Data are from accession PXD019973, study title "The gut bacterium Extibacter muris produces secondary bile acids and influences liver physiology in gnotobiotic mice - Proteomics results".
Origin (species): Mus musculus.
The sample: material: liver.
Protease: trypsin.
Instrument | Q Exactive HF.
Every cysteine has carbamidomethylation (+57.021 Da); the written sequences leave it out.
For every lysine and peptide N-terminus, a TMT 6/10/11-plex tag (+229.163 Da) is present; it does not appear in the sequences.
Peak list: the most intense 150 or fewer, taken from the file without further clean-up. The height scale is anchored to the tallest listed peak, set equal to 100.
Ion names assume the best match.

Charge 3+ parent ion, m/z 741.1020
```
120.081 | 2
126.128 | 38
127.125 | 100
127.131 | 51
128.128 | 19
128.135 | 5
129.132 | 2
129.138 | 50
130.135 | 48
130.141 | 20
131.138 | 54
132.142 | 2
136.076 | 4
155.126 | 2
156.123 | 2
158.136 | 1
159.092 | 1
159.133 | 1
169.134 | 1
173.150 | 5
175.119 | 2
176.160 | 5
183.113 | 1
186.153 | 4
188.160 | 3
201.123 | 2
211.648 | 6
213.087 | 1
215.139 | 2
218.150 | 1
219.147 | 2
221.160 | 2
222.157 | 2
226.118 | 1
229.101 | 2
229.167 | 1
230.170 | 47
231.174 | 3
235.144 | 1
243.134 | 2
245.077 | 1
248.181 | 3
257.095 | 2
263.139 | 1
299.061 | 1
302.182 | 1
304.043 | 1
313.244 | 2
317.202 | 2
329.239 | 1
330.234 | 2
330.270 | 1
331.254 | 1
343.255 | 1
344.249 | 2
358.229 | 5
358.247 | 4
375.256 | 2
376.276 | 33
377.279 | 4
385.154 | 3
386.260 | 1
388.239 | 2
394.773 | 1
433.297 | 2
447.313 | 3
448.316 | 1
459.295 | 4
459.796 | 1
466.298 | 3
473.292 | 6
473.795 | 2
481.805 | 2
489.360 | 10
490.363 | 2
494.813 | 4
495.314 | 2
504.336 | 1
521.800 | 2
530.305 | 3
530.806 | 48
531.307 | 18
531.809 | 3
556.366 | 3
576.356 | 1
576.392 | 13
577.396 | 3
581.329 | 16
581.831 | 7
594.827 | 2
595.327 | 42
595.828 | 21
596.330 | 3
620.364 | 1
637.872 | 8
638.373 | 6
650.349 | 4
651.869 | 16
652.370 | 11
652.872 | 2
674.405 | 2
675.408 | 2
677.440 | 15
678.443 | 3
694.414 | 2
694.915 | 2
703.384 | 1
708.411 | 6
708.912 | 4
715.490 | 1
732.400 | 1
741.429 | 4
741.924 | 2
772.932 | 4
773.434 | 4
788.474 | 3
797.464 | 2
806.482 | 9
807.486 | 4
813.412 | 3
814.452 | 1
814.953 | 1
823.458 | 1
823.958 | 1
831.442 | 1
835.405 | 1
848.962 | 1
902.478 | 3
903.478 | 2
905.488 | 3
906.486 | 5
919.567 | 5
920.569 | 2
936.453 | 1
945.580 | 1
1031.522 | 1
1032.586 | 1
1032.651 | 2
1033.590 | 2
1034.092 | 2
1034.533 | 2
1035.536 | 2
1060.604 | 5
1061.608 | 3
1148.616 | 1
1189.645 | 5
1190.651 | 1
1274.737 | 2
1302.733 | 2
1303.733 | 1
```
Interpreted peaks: reporter (127.125), reporter (131.138), reporter (127.131), reporter (129.138), b5++ (530.806), reporter (130.135), intact tag (230.170), b6++ (595.327), reporter (126.128), y1 (376.276), b6++ M+1 (595.828), reporter (130.141), reporter (128.128), b5++ M+1 (531.307), b7++ (651.869), y4 (677.440), y3 (576.392), b7++ M+1 (652.370), y2 (489.360), y5 (806.482), b4++ (473.292), b8++ (708.411), b1 (358.229), b5 (1060.604), y6 (919.567), b6 (1189.645), reporter (128.135), b8++ M+1 (708.912), b9++ (772.932), y1 M+1 (377.279), b9++ M+1 (773.434), y5 M+1 (807.486), b2++ (358.247), y4 M+1 (678.443), y5-H2O (788.474), b6++ M+2 (596.330), b5 M+1 (1061.608), intact tag M+1 (231.174), y3 M+1 (577.396), b5++ M+2 (531.809), a1 (330.234), internal EL-CO (215.139), b7++ M+2 (652.872), reporter (129.132), y6 M+1 (920.569), b4++ M+1 (473.795), y2 M+1 (490.363), internal EL (243.134), b7 (1302.733), reporter M+1 (132.142), a7 (1274.737), b5-H2O++ (521.800), y7 (1032.651), internal SL (201.123), b10-H2O++ (814.452), y10++ (703.384), b4 (945.580), b10++ (823.458), b7 M+1 (1303.733), b6 M+1 (1190.651), internal SL-H2O (183.113), b2 (715.490), b10++ M+1 (823.958), internal ED (245.077), b10-H2O++ M+1 (814.953)
Best match: QKTEDELLETSLK
Probability: 99%
Runners-up: none found
PTMs: only the fixed ones
Chemical formula: C89[13C]12H172N19[15N]3O32
Theoretical neutral mass: 2220.2822 Da
Error: +0.9 ppm
Explained intensity: 79%
Bonds covered: 12 of 12
Protein's organism: Mus musculus
Neutral mass: 2220.284 Da